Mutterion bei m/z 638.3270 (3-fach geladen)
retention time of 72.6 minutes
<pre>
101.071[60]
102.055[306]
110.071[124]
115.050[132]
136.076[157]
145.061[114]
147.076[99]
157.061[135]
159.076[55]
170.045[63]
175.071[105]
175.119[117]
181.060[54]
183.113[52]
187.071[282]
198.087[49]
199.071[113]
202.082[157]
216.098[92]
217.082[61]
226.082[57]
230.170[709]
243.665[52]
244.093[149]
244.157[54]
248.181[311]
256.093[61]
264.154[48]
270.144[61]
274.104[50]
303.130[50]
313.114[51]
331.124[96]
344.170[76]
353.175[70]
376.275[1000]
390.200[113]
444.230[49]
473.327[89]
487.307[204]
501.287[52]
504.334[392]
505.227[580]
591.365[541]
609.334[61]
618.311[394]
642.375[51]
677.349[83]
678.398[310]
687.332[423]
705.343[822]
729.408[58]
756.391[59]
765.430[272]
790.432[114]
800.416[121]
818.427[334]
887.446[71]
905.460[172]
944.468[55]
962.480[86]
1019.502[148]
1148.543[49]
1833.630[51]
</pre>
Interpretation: [TMT6plex]-C[Carbamidomethyl]DLSLSGGESSSQK[TMT6plex]
Probability correct: 0.99
Precursor mass error: -1.1 ppm; Intensity explained: 84%; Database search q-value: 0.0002; From protein: Damage-control phosphatase ARMT1 (Armt1, A6H630); Neutral mass: 1911.959 Da
Ions assigned: imm Q 101.071, imm E 102.055, internal GG 115.050, internal SG 145.061, internal SS-CO 147.076, internal SS-H2O 157.061, internal GE-CO 159.076, internal SS 175.071, internal GE 187.071, internal SQ-H2O 198.087, internal ES-H2O 199.071, internal SGG 202.082, internal SQ 216.098, internal ES 217.082, internal GGE-H2O 226.082, cleaved tag 230.170, internal GGE 244.093, y2-NH3++ 244.157, internal GES-H2O 256.093, internal GES 274.104, internal SSQ 303.130, internal SGGE 331.124, y1+ 376.275, b1+ 390.200, y2-NH3+ 487.307, y2+ 504.334, b2+ 505.227, y3+ 591.365, b3+ 618.311, a4+ 677.349, y4+ 678.398, b4-H2O+ 687.332, b4+ 705.343, y5+ 765.430, a5+ 790.432, b5-H2O+ 800.416, b5+ 818.427, b6-H2O+ 887.446, b6+ 905.460, b7-H2O+ 944.468, b7+ 962.480, b8+ 1019.502, b9+ 1148.543

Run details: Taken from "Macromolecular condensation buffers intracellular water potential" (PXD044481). Biological source: Mus musculus. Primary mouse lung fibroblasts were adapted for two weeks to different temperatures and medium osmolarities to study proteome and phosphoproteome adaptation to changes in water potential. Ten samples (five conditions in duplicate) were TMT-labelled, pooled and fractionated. Lysis in urea, Lys-C/trypsin digestion, TMT10plex labelling, pooled, basic pH reverse-phase fractionation into 18 fractions, nanoLC-MS/MS on Q Exactive Plus, data-dependent acquisition. Cleavage enzyme: trypsin. These are HCD spectra.